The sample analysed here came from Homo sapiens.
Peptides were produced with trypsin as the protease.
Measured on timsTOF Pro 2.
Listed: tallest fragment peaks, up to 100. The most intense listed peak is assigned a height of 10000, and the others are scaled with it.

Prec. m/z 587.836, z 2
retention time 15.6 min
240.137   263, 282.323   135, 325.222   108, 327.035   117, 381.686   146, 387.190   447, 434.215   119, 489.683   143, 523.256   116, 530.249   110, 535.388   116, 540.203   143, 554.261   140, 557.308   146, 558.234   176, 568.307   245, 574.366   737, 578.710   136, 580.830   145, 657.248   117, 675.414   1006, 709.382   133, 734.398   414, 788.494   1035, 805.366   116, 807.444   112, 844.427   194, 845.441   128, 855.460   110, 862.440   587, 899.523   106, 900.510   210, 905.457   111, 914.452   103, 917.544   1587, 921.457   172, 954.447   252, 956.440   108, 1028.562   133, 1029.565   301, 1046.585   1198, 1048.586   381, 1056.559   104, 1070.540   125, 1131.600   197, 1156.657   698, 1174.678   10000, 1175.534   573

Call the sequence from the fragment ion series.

The precursor ion (m/z 587.836, charge 2+) has a neutral mass of 1173.657 Da.

We read the y series from the C-terminus, starting from water plus a proton (19.018):
y 574.366: +555.348 = unidentified residues
y 675.414: +101.048 = T
y 788.494: +113.080 = L/I
y 917.544: +129.050 = E
y 1046.585: +129.041 = E
What remains between the final y ion and the whole peptide (MH+)? 128.08 = K

Take a proton (1.007) as the start and read the b series from the N-terminus:
b 387.190: +386.183 = unidentified residues
b 1028.562: +641.372 = unidentified residues
Beyond the last b ion, up to the whole peptide (MH+, less water): 128.09 = K

Given the precursor mass, the b ion at 1028.562 and the y ion at 574.366 break bonds that are 427.26 apart: unidentified residues

Result: KEELT<gap 427.26>K, incomplete where a mass is shown. Each L may be isoleucine.

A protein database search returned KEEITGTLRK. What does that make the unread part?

- GTLR: calculated 427.254, observed 427.26
Total: 1173.672 Da calculated, 1173.657 Da from the precursor.

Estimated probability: 99%
Ion assignments: 240.137: b2-H2O, 387.190: b3, 574.366: y5, 675.414: y6, 788.494: y7, 855.460: b8-NH3, 899.523: y8-H2O, 900.510: y8-NH3, 917.544: y8, 1028.562: b9, 1029.565: y9-NH3, 1046.585: y9, 1174.678: precursor